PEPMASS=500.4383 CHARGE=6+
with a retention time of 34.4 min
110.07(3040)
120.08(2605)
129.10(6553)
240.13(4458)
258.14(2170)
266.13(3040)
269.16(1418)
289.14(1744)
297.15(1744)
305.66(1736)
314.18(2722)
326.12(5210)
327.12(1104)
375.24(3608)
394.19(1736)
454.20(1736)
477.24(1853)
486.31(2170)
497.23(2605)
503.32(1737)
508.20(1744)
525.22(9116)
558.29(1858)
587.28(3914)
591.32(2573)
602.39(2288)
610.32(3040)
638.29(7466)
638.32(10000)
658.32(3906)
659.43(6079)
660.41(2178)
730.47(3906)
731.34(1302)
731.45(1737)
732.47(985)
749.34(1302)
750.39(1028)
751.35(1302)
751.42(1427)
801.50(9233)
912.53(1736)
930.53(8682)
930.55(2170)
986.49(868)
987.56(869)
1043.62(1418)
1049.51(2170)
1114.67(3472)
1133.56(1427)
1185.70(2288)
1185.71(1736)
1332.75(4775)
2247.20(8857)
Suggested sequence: MGHAGAIIAGGKGTADEKFAALEAAGVKTVR
Assignment confidence: 99%
PTMs: none
Molecular formula: C130H217N39O40S
Calculated mass: 2996.5866 Da
Precursor mass error: -0.1 ppm
Share of listed intensity explained: 60%
Order taken from the database: M1-H3, A4-A6, A9-K18, T29-R31
Peaks accounted for: 375.24 [y(3)], 503.32 [y(4)], 602.39 [y(5)], 659.43 [y(6)], 730.47 [y(7)], 801.50 [y(8)], 930.53 [y(9)], 1043.62 [y(10)], 1114.67 [y(11)], 1185.70 [y(12)], 1332.75 [y(13)], 2247.20 [y(23)], 326.12 [b(3)], 525.22 [b(6)], 638.32 [b(7)], 486.31 [y(4)-NH3], 912.53 [y(9)-H2O], 497.23 [a(6)], 610.32 [a(7)], 258.14 [int. EK], 266.13 [int. GHA], 314.18 [int. AGGK], 110.07 [imm H]

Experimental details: A mycobacterial DNA-binding protein with a long lysine-rich intrinsically disordered region was analysed for post-translational modifications by limited trypsin proteolysis. The native mycobacterial protein was compared with a recombinant version expressed in E. coli, which lacked the lysine methylation. Digestion protease: trypsin. Acquisition instrument: TripleTOF 5600.